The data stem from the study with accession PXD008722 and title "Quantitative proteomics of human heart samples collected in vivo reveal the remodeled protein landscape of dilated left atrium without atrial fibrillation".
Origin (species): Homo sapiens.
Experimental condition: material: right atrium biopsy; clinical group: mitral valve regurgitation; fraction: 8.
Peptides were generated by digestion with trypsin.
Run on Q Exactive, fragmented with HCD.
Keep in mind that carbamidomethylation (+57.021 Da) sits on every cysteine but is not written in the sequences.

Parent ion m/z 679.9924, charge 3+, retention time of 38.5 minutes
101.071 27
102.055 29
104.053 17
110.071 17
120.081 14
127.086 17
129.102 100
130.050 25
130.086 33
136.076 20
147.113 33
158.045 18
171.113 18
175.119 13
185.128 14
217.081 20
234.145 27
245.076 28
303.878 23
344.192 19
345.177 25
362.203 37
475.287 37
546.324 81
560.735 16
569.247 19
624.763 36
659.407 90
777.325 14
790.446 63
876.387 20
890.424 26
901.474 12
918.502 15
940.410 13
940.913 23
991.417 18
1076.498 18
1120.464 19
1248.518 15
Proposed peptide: GPM(ox)SMKEVDEQMLAIQSK
ID confidence: tentative
Could also be: GPMSM(ox)KEVDEQMLAIQSK, tentative
The peaks do not settle the modification site.
Source protein: Tubulin beta-6 chain (TUBB6, Q9BUF5); Protein's organism: Homo sapiens
Labelled peaks under the best match: 147.113 -> y1 +K | 234.145 -> y2 +S | 362.203 -> y3 +Q | 475.287 -> y4 +I | 546.324 -> y5 +A | 659.407 -> y6 +L | 790.446 -> y7 +M | 918.502 -> y8 +Q | 777.325 -> b7 | 876.387 -> b8 +V | 991.417 -> b9 +D | 1120.464 -> b10 +E | 560.735 -> b10++ | 1248.518 -> b11 +Q | 624.763 -> b11++ | 129.102 -> y1-H2O | 130.086 -> y1-NH3 | 344.192 -> y3-H2O | 345.177 -> y3-NH3 | 901.474 -> y8-NH3 | 127.086 -> a2 | 185.128 -> LA internal | 217.081 -> DE-CO internal | 245.076 -> DE internal | 101.071 -> Q immonium | 102.055 -> E immonium | 104.053 -> M immonium